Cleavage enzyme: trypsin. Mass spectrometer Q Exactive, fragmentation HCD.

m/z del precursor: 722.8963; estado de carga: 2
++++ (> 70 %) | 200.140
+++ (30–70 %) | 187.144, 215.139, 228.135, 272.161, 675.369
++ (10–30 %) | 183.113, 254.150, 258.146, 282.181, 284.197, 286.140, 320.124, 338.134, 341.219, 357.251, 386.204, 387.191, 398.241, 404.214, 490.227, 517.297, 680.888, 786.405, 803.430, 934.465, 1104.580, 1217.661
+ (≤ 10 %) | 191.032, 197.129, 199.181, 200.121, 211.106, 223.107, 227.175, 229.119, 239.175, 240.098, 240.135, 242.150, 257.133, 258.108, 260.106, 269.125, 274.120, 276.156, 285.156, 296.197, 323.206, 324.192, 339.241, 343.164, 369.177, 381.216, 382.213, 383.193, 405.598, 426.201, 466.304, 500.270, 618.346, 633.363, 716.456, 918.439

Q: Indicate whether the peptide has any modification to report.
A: No, nothing to report.

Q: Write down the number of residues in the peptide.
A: The peptide has 13 residues.

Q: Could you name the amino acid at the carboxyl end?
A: That is lysine (K).

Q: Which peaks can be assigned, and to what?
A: {"200.14": "a2+", "272.16": "GTL internal", "187.14": "TL-CO internal", "228.14": "b2+", "215.14": "TL internal", "675.37": "y6+", "341.22": "b3+", "786.41": "y7-NH3+", "934.47": "y8+", "1104.58": "y10+", "387.19": "y3-NH3+", "517.30": "y4+", "284.20": "LLG internal", "254.15": "GTL-H2O internal", "258.15": "y2-H2O+", "404.21": "y3+", "1217.66": "y11+", "386.20": "y3-H2O+", "398.24": "b4+", "803.43": "y7+", "323.21": "b3-H2O+", "618.35": "y5+", "258.11": "QE internal", "276.16": "y2+", "500.27": "y4-NH3+", "242.15": "LQ internal", "381.22": "b4-NH3+", "324.19": "b3-NH3+", "240.10": "QE-H2O internal", "260.11": "MQ internal", "197.13": "TL-H2O internal", "227.18": "LL internal", "199.18": "LL-CO internal", "211.11": "b2-NH3+"}

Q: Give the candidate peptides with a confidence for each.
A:
  NLLGLMQGTLQEK - 0.99

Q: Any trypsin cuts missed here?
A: It has none.

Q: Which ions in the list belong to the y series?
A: y2, y3, y4, y5, y6, y7, y8, y10 and y11.